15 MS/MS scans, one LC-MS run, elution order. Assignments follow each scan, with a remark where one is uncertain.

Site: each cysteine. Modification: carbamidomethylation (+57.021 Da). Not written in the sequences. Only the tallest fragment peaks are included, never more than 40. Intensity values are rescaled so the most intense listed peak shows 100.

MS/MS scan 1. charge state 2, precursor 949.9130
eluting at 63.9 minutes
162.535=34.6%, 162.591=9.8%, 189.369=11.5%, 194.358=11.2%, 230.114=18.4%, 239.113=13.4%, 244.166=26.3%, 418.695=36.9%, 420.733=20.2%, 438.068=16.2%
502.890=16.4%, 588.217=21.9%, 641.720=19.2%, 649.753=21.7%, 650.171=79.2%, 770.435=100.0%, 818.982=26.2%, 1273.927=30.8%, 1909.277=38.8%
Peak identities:
230.114,b(2)
244.166,y(2)
770.435,y(7)
Candidate peptides:
1) TQQS[+79.9663]SCEDLPSTIQPK (very low, 35%)
2) TQQSS[+79.9663]CEDLPSTIQPK (very low, 25%)
3) none of these (low, 40%)
Too few site-determining ions to place the modification firmly.

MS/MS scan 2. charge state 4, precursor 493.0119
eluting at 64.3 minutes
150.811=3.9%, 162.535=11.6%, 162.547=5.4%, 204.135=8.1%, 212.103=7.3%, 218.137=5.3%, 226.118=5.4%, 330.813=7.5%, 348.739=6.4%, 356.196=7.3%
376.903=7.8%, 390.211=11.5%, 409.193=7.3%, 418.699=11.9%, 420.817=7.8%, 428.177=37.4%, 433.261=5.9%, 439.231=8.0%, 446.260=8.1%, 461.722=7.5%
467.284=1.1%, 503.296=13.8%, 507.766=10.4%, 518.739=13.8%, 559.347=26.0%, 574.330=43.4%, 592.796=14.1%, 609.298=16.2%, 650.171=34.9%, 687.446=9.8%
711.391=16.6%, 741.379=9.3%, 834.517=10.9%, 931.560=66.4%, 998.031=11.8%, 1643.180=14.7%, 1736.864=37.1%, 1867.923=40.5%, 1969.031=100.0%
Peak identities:
356.196,y(6)^2
390.211,y(3)
439.231,y(15)^4
503.296,y(4)
507.766,b(9)^2
574.330,y(5)
592.796,y(10)^2
711.391,y(6)
1736.864,y(15)-NH3
1969.031,precursor
Candidate peptides:
1) SKQEALKNDLMHALSQR (high, 90%)
Apparently also in the isolation window: DKDIHPNTDPFKIELGK (4+), giving y(2) 204.135, y(4) 446.260, y(5) 559.347, b(5) 609.298, y(6) 687.446, y(8) 931.560

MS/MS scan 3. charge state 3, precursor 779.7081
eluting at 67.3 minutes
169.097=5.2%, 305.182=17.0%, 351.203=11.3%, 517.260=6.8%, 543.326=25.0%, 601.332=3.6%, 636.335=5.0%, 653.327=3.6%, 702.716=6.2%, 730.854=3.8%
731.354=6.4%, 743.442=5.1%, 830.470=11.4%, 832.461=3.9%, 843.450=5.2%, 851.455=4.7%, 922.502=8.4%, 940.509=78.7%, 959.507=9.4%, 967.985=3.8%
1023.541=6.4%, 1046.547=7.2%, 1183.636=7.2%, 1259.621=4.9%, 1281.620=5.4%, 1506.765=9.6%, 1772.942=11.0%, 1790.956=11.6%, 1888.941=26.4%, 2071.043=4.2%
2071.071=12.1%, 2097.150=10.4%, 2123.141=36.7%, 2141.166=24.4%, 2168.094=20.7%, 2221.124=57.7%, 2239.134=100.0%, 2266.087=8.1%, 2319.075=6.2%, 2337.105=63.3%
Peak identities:
169.097,b(2)
305.182,y(3)
351.203,b(4)-H3PO4
517.260,y(5)
636.335,int. PPKTPD
832.461,b(9)-H3PO4
843.450,y(8)
922.502,y(9)-H2O
940.509,y(9)
967.985,b(19)-H3PO4^2
1023.541,y(10)-H3PO4
1506.765,y(14)
1790.956,y(18)-H3PO4
1888.941,y(18)
2071.043,y(20)-H3PO4
2168.094,y(21)-H3PO4
2266.087,y(21)
2337.105,precursor
Candidate peptides:
1) APIS[+79.9663]PGLDVKGTT[+79.9663]PPKTPDTGK (high, 85%)
2) none of these (very low, 15%)

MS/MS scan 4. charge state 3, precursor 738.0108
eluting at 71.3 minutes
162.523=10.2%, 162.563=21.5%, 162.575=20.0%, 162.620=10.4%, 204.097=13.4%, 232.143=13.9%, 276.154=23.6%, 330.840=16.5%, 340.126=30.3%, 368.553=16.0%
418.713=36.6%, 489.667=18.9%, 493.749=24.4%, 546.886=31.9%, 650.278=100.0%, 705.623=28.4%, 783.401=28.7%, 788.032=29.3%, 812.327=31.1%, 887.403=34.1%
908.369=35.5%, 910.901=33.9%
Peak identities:
276.154,y(2)
340.126,b(3)
493.749,y(8)^2
812.327,b(13)^2
887.403,y(14)^2
910.901,b(15)-NH3^2
Candidate peptides:
1) DSHVDQLYMHHMETLVEK (high, 90%)

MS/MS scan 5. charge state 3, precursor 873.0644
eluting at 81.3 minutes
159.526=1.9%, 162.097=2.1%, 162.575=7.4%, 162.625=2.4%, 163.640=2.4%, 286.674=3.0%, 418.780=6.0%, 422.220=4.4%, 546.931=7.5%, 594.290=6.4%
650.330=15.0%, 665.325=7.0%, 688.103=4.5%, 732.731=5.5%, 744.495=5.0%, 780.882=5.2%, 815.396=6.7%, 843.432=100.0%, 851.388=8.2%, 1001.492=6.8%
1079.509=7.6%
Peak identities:
422.220,y(8)^2
594.290,b(5)
665.325,b(6)
843.432,y(8)
851.388,b(8)
1001.492,y(10)
1079.509,b(10)
Candidate peptides:
1) EIHDVAGEIDSVS[+79.9663]PSSAPAASVENR (low, 60%)
2) EIHDVAGEIDSVSPS[+79.9663]SAPAASVENR (very low, 15%)
3) EIHDVAGEIDS[+79.9663]VSPSSAPAASVENR (very low, 10%)
4) none of these (very low, 15%)
Too few site-determining ions to place the modification firmly.

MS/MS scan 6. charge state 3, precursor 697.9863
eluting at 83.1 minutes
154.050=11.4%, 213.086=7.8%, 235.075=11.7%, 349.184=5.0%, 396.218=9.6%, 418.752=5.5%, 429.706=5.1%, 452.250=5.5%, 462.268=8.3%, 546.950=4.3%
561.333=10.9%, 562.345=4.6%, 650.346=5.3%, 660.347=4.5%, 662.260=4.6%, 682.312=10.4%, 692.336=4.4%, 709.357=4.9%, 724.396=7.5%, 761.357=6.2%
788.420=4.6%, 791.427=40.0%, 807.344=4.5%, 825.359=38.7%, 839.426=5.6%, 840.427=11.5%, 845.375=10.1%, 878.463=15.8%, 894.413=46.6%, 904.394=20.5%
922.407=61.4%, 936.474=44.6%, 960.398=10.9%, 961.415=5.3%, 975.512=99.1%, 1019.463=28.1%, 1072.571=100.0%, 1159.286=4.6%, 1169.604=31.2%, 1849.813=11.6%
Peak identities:
235.075,b(2)
396.218,y(7)^2
452.250,y(4)
692.336,b(7)-CH4SO
788.420,y(15)-H3PO4^2
791.427,y(7)
825.359,b(8)-H3PO4
878.463,y(8)
922.407,b(9)-H3PO4
975.512,y(9)
1019.463,b(10)-H3PO4
1072.571,y(10)
Candidate peptides:
1) SM[+15.9949]SPHSIS[+79.9663]PPPSPEIFASK (low, 55%)
2) SM[+15.9949]S[+79.9663]PHSISPPPSPEIFASK (very low, 15%)
3) SM[+15.9949]SPHS[+79.9663]ISPPPSPEIFASK (very low, 10%)
4) S[+79.9663]M[+15.9949]SPHSISPPPSPEIFASK (very low, 5%)
Too few site-determining ions to place the modification firmly.

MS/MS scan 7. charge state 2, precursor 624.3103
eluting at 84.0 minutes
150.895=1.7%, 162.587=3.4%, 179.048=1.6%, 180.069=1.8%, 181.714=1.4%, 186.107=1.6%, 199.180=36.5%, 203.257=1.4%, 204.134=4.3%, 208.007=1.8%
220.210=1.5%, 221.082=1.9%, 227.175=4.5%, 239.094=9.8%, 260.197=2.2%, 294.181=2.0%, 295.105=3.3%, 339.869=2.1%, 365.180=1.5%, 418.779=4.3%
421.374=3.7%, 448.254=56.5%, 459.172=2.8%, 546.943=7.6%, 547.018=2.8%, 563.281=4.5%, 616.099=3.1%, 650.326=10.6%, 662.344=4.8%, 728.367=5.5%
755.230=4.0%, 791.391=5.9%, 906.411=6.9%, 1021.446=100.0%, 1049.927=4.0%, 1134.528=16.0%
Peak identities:
199.180,a(2)
204.134,y(2)
227.175,b(2)
448.254,y(4)
459.172,int. DDEV
563.281,y(5)
662.344,y(6)
791.391,y(7)
906.411,y(8)
1021.446,y(9)
1134.528,y(10)
Candidate peptides:
1) IIDDEVDPFGK (very high, 99%)

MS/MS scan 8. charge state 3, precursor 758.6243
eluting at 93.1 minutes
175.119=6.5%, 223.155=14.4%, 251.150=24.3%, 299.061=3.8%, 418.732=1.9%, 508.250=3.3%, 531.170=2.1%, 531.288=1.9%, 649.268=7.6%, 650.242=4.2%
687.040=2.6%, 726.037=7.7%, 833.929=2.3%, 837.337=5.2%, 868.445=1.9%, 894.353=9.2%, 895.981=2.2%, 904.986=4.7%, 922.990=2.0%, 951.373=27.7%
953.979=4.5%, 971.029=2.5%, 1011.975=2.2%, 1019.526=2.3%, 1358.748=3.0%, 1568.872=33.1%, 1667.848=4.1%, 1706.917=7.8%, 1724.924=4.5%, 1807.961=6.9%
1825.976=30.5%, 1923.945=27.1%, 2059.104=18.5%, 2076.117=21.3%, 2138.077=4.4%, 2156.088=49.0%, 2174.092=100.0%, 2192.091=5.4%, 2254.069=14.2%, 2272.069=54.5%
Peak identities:
175.119,y(1)
531.170,b(6)-NH3
649.268,y(5)
837.337,y(7)
894.353,y(8)
951.373,y(9)
Candidate peptides:
1) GGMGNMGPGGMDNFGGGMNNMDR (low, 60%)
2) none of these (low, 40%)

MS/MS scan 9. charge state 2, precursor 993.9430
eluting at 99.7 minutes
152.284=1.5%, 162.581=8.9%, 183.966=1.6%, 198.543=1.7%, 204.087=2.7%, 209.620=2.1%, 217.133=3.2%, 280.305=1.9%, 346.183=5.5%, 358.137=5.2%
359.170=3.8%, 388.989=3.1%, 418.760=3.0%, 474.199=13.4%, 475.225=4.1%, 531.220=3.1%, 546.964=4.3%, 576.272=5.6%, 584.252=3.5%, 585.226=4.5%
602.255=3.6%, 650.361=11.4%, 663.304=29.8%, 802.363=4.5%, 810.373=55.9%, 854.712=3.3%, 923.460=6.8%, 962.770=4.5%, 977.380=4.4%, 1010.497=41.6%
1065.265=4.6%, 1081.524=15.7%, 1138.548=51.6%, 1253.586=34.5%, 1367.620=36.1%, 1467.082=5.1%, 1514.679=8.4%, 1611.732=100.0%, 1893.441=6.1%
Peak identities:
346.183,y(3)
358.137,b(4)-H2O
359.170,int. NPF
474.199,int. PFND
475.225,y(4)
531.220,int. PFNDG
576.272,y(5)
602.255,b(6)-H2O
663.304,y(6)
810.373,y(7)
923.460,y(8)
1010.497,y(9)
1081.524,y(10)
1138.548,y(11)
1253.586,y(12)
1367.620,y(13)
1514.679,y(14)
1611.732,y(15)
Candidate peptides:
1) SSSNPFNDGASLFSTEGNR (very high, 99%)

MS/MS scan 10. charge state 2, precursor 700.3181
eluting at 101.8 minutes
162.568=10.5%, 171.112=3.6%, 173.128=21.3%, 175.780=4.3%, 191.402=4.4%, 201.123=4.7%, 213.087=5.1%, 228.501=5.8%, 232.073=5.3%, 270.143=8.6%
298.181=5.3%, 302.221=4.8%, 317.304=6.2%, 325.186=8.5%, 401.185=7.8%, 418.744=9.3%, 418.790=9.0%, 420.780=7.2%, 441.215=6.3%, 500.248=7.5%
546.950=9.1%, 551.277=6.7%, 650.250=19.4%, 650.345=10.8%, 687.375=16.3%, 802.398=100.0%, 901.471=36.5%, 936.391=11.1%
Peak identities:
173.128,a(2)
201.123,b(2)
270.143,b(3)-H3PO4
401.185,b(4)-H3PO4
500.248,b(5)-H3PO4
551.277,y(10)-H3PO4^2
687.375,y(6)
802.398,y(7)
901.471,y(8)
936.391,b(8)-H2O
Candidate peptides:
1) SLS[+79.9663]MVDLQEAAR (moderate, 80%)
2) S[+79.9663]LSMVDLQEAAR (very low, 5%)
Too few site-determining ions to place the modification firmly.

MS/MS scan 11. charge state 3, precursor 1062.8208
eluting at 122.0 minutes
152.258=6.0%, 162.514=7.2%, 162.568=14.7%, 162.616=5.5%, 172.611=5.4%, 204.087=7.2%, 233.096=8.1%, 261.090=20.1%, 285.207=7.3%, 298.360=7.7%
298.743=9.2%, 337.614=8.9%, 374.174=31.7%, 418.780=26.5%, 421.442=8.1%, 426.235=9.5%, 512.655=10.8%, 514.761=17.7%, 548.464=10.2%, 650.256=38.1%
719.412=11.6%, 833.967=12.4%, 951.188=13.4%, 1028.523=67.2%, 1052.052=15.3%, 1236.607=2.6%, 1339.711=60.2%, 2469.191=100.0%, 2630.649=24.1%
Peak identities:
233.096,a(2)
261.090,b(2)
374.174,b(3)
514.761,y(9)^2
1028.523,y(9)
1339.711,y(12)
Candidate peptides:
1) MELASSPSQESPADIHS[+79.9663]PLTPPVTADLCR (very low, 25%)
2) MELASSPSQES[+79.9663]PADIHSPLTPPVTADLCR (very low, 15%)
3) MELASS[+79.9663]PSQESPADIHSPLTPPVTADLCR (very low, 15%)
4) none of these (low, 45%)
Too few site-determining ions to place the modification firmly.

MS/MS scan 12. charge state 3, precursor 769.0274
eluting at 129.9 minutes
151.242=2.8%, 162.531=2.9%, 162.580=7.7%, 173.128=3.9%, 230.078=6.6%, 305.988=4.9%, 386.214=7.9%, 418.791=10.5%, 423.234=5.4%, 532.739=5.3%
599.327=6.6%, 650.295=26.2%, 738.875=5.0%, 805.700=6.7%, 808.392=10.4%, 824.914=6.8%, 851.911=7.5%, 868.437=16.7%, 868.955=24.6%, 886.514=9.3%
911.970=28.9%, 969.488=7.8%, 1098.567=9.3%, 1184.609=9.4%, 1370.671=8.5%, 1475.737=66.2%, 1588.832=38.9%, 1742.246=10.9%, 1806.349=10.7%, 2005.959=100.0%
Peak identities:
173.128,a(2)
423.234,y(7)^2
868.437,y(15)^2
911.970,y(16)^2
969.488,y(17)^2
1475.737,y(13)
1588.832,y(14)
Candidate peptides:
1) VTS[+79.9663]DSFISELVSDREGQISR (low, 55%)
2) VT[+79.9663]SDSFISELVSDREGQISR (very low, 35%)
Too few site-determining ions to place the modification firmly.

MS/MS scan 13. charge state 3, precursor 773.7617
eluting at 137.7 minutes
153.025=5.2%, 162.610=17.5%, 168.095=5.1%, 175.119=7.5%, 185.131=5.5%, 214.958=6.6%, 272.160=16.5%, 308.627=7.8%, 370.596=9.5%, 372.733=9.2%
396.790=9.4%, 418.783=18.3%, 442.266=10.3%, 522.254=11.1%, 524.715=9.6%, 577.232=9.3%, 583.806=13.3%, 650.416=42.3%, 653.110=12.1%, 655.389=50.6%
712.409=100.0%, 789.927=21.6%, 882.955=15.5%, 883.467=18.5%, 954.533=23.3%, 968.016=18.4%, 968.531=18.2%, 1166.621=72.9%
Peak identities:
175.119,y(1)
272.160,b(3)
442.266,b(5)
583.806,y(11)^2
655.389,y(6)
712.409,y(7)
789.927,y(15)^2
954.533,y(9)
968.016,y(18)^2
1166.621,y(11)
Candidate peptides:
1) SAIIGLWGKLNPDELGPQALAR (high, 90%)

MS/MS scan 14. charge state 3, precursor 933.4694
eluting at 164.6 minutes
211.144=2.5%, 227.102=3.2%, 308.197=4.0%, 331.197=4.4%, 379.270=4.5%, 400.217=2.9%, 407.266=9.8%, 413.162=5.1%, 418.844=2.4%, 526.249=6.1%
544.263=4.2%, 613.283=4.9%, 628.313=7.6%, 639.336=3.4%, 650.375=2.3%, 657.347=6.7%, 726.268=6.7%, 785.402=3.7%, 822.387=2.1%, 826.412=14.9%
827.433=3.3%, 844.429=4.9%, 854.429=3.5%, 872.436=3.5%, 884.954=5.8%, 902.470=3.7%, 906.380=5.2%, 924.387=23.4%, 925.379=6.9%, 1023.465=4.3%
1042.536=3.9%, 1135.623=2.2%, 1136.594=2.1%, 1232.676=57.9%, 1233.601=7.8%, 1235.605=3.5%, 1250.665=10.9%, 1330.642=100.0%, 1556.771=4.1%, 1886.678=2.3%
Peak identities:
211.144,int. PL
227.102,int. PE
308.197,int. PPL
331.197,y(3)
400.217,y(4)-H3PO4
407.266,int. PPLV
413.162,b(4)-H2O
526.249,b(5)-H2O
544.263,b(5)
628.313,y(6)-H3PO4
639.336,b(6)-H2O
657.347,b(6)
785.402,b(7)
822.387,y(15)^2
826.412,y(8)-H3PO4
854.429,b(8)-H2O
872.436,b(8)
906.380,y(8)-H2O
924.387,y(8)
1023.465,y(9)
1042.536,b(10)
1135.623,y(11)-H3PO4
1232.676,y(12)-H3PO4
1233.601,y(11)
1330.642,y(12)
1556.771,y(14)
Candidate peptides:
1) ETEALLQSIGISPEPPLVPTPMS[+79.9663]PSK (very high, 98%)

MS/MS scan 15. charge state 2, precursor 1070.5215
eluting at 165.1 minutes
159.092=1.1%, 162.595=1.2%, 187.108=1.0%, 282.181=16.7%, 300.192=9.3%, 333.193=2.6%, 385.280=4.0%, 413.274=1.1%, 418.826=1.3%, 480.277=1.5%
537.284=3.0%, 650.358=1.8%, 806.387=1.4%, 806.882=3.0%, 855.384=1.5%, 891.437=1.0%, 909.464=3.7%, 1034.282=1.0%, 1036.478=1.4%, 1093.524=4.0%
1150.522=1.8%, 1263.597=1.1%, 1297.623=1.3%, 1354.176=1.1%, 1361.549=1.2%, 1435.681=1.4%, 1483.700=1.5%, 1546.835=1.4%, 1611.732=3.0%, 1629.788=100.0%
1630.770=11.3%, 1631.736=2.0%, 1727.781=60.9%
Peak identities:
159.092,imm(W)
187.108,b(2)
282.181,b(3)-H2O
300.192,b(3)
333.193,y(2)
385.280,a(4)
413.274,b(4)
537.284,y(4)
855.384,y(15)-H2O^2
1036.478,y(9)-H3PO4
1150.522,y(10)-H3PO4
1263.597,y(11)-H3PO4
1435.681,y(13)-H3PO4
1629.788,y(15)-H3PO4
1727.781,y(15)
Candidate peptides:
1) VSIIPPTALNSIDS[+79.9663]DGFWK (low, 60%)
2) VSIIPPTALNS[+79.9663]IDSDGFWK (low, 40%)
Too few site-determining ions to place the modification firmly.

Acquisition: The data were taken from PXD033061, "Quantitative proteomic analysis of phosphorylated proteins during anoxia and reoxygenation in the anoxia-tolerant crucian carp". In terms of species, the sample is from Carassius carassius. The study asks how protein phosphorylation in the brain and liver of the anoxia-tolerant crucian carp changes during anoxia and reoxygenation. Fish were kept 5 days in normoxia, 5 days in anoxia, or 5 days in anoxia followed by 1 day of reoxygenation, and phosphopeptides were quantified label-free. This deposit holds only brain runs. Experimental condition: material: brain; extract: phosphopeptides (TiO2 enrichment). Enzymatic digestion was performed using trypsin. The mass spectrometer was Q Exactive.